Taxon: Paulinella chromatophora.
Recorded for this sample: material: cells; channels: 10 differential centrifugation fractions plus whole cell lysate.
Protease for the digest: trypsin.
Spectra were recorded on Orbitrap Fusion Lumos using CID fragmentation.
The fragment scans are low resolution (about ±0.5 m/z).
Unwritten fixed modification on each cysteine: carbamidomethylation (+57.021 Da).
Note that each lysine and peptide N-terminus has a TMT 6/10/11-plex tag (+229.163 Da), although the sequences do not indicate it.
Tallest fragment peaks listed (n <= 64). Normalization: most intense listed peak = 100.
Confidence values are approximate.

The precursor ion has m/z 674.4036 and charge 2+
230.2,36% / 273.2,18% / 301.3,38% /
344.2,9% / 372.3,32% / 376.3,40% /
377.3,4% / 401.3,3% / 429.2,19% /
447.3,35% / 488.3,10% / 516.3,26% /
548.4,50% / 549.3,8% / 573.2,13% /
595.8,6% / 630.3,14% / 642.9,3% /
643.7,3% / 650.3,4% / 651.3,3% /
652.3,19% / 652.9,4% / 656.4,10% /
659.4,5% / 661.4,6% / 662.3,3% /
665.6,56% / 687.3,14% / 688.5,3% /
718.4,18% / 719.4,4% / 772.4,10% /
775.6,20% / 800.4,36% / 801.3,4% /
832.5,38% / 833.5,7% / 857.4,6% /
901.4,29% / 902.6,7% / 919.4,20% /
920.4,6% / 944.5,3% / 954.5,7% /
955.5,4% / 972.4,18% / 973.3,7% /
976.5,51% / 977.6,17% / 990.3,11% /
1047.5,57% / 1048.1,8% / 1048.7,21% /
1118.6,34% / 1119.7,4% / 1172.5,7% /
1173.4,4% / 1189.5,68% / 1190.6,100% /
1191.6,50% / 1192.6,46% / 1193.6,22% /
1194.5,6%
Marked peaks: 1047.5: y10, 665.6: parent-H2O++, 976.5: y9, 548.4: y3, 376.3: y1, 832.5: y7, 301.3: b1, 800.4: b8, 447.3: y2, 372.3: b2, 901.4: b9, 516.3: b4, 919.4: y8, 775.6: y6, 429.2: b3, 273.2: a1, 972.4: b10, 718.4: y5, 977.6: y9 iso1, 630.3: b6, 687.3: b7, 573.2: b5, 488.3: a4, 772.4: a8, 344.2: a2, 549.3: y3 iso1, 833.5: y7 iso1, 954.5: b10-H2O, 973.3: b10 iso1, 661.4: y4, 920.4: y8 iso1, 659.4: a7, 801.3: b8 iso1, 719.4: y5 iso1, 377.3: y1 iso1, 944.5: a10, 662.3: y4 iso1, 401.3: a3
Leading candidate: AAGSGGGITAK
Probability correct: 99%
Competing matches: none in contention
Molecular formula: C52[13C]8H104N14[15N]2O18 | Precursor mass error: +0.2 ppm | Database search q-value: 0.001 | Order not shown by the fragments: none